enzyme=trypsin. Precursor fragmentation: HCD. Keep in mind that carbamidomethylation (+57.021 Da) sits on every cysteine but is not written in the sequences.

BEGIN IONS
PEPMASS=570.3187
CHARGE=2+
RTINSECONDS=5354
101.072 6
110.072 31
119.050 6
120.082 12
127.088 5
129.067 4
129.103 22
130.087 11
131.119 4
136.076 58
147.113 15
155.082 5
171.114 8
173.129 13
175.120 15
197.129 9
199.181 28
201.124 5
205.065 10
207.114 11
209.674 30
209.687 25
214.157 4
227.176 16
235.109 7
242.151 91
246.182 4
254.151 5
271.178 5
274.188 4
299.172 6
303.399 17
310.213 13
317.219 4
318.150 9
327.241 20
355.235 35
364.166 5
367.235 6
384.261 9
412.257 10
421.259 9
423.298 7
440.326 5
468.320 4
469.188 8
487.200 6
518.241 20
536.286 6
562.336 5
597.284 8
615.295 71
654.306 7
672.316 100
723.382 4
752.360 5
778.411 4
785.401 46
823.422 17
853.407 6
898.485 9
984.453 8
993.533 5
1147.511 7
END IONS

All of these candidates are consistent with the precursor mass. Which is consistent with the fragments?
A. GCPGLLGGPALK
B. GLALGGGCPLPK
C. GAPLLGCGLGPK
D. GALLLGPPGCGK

(D)
The b and y ions that match come to 2 for A, 8 for B, 3 for C and 11 for D.

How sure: 99%
Assigned peaks: a2 101.072, internal GP-CO 127.088, b2 129.067, y1-H2O 129.103, y1-NH3 130.087, y1 147.113, internal GP 155.082, internal LG 171.114, internal LL-CO 199.181, a3 214.157, internal LL 227.176, b3 242.151, a4 327.241, b4 355.235, y3 364.166, a5 440.326, b5 468.320, internal PPGCG 469.188, y5 518.241, y6 615.295, y7 672.316, y8 785.401, y9 898.485
Likely also present: M(+15.99)GLTEFEAVK [z=2] - b2 205.065, y2 246.182, y3 317.219, b3 318.150, y7 823.422, y9 993.533